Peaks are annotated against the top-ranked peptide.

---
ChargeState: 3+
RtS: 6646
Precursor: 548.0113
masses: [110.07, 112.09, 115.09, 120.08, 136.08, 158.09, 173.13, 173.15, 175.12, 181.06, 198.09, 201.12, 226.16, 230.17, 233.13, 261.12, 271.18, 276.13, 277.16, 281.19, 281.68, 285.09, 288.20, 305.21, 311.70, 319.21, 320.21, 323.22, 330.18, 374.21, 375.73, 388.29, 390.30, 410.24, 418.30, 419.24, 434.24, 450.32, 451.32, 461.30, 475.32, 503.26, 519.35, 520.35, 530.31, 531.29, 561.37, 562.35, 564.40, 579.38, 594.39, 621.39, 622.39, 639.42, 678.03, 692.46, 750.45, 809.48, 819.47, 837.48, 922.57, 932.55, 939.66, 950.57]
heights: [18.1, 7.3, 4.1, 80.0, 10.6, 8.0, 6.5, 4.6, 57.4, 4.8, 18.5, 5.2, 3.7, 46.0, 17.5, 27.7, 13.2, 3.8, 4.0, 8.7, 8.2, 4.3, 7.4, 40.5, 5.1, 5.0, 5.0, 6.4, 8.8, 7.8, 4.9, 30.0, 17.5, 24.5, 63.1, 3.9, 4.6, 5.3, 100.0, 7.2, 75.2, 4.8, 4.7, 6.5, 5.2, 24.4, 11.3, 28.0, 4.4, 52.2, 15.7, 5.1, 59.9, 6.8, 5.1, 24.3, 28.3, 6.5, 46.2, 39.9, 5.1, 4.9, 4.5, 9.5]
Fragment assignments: 451.32 (y_1); 226.16 (y_1++); 579.38 (y_2); 692.46 (y_3); 418.30 (b_1); 475.32 (b_2); 622.39 (b_3); 750.45 (b_4); 837.48 (b_5); 950.57 (b_6); 561.37 (y_2-H2O); 562.35 (y_2-NH3); 281.68 (y_2-NH3++); 819.47 (b_5-H2O); 932.55 (b_6-H2O); 390.30 (a_1); 594.39 (a_3); 809.48 (a_5); 922.57 (a_6); 173.13 (internal SL-CO); 201.12 (internal SL); 276.13 (internal FQ); 120.08 (F immonium); 305.21 (cleaved tag)
Shortlist:
1. (tmtpro)-IGFQSLIQK(tmtpro) (prob. 0.99)
Mods: a TMTpro tag on the N-terminus and a TMTpro tag on K9
Molecular formula: C64[13C]14H130N14[15N]4O19
Theoretical neutral mass: 1641.0111 Da
Precursor error: +0.6 ppm
Backbone bonds with an ion: 8 of 8
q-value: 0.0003
Organism: Homo sapiens
Observed mass: 1641.012 Da

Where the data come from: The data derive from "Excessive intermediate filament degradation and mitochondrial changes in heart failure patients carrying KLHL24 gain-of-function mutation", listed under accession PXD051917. The sample comes from Homo sapiens. Digestion enzyme: trypsin. MS2 spectra: HCD, acquired on Orbitrap Exploris 480.